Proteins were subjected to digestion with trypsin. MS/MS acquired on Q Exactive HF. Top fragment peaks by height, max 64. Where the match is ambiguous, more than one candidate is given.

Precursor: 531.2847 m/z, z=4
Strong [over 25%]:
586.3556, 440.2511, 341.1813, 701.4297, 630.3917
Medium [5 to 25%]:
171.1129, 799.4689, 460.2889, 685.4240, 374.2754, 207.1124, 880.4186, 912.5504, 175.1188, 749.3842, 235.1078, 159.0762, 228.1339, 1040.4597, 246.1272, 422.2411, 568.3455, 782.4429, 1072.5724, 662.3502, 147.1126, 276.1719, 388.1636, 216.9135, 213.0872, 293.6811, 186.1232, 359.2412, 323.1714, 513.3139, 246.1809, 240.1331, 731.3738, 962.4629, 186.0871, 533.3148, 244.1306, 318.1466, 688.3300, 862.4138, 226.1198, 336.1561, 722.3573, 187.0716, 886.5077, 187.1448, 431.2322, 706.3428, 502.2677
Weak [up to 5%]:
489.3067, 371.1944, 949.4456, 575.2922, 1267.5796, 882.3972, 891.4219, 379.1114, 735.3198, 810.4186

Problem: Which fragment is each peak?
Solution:
147.11,y1+
171.11,b2+
240.13,b3-H2O+
246.18,y2+
293.68,y5++
341.18,PDK internal
374.28,y3+
379.11,SMC(cam) internal
388.16,C(cam)LN internal
440.25,VPDK internal
489.31,y4+
568.35,y5-H2O+
586.36,y5+
685.42,y6+
782.44,y7-NH3+
799.47,y7+
912.55,y8+
1072.57,y9+

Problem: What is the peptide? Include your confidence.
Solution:
1) GLSAFKVESMC(cam)LNVPDKVK	90%

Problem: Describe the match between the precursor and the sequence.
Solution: A theoretical m/z of 531.2813 puts the error at +6.3 ppm.

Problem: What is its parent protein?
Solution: CppA family protein (IGS65_005875, A0AAX1K0A5), residues 145 to 163.